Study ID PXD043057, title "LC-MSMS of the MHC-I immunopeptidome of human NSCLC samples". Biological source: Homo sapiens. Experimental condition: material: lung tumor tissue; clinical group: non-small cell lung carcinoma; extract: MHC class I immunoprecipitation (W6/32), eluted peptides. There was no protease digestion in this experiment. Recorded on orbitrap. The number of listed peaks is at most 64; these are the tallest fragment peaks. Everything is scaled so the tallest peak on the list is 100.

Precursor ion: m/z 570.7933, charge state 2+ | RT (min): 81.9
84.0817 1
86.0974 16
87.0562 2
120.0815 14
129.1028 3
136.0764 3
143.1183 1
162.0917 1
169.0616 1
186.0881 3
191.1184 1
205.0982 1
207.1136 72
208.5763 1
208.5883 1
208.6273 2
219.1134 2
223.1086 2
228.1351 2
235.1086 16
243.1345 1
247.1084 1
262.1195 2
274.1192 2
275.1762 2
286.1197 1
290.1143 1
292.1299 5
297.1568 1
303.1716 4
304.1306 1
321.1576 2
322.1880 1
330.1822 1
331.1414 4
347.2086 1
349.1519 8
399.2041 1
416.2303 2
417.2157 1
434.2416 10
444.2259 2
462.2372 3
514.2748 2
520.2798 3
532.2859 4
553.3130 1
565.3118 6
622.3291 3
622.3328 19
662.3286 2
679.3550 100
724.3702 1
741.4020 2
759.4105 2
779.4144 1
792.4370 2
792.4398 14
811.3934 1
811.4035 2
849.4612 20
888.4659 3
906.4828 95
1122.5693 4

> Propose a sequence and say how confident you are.
SFGGLGGGSVRF
Confidence: high

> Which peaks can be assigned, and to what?
mz,ion
322.19,y(2)
565.31,y(5)
622.33,y(6)
679.36,y(7)
792.44,y(8)
849.46,y(9)
906.48,y(10)
235.11,b(2)
292.13,b(3)
349.15,b(4)
462.24,b(5)
662.33,y(7)-NH3
416.23,y(9)-H2O(2+)
888.47,y(10)-H2O
274.12,b(3)-H2O
331.14,b(4)-H2O
444.23,b(5)-H2O
207.11,a(2)
321.16,a(4)
434.24,a(5)
205.10,int(FG)
228.14,int(GGL)
262.12,int(FGG)
86.10,immonium L/I
120.08,immonium F

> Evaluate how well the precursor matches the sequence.
The computed m/z is 570.7935; the error is therefore -0.3 ppm.

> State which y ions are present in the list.
y2, y5, y6, y7, y8, y9 and y10.

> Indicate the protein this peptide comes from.
Keratin, type I cytoskeletal 19 (KRT19, P08727), residues 14 to 25.

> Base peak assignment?
The ion y(7) gives the peak at m/z 679.3550; it corresponds to the last 7 residues (GGGSVRF), charge 1+.